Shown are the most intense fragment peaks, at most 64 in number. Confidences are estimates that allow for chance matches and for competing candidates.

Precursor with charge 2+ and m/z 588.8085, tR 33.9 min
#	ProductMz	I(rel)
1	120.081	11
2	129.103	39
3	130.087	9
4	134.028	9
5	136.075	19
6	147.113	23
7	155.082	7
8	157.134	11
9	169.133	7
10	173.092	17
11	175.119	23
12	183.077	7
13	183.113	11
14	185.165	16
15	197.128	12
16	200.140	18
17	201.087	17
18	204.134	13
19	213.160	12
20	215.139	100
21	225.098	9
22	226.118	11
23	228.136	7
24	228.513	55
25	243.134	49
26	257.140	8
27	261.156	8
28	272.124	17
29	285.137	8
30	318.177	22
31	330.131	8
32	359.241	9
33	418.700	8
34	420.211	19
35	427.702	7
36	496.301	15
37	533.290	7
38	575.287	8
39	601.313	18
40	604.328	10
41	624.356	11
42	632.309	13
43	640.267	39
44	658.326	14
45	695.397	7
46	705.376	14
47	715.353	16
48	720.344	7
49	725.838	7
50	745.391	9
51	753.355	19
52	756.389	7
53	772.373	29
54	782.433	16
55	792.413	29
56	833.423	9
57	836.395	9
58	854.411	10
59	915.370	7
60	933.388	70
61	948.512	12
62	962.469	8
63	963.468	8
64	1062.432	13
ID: EAALSTALSE(+57.02)K, 75%; something else, 25%
Interpreted peaks:
147.113  y(1)
420.211  y(3)
533.290  y(4)
604.328  y(5)
705.376  y(6)
792.413  y(7)
201.087  b(2)
272.124  b(3)
129.103  y(1)-H2O
130.087  y(1)-NH3
183.077  b(2)-H2O
173.092  a(2)

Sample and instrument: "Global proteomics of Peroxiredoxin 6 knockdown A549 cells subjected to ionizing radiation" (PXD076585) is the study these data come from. Sample species: Homo sapiens. Conditions of this sample: strain: A549; material: cells. Enzyme used for proteolysis: trypsin. MS instrument: Orbitrap Exploris 480 | fragmentation: HCD.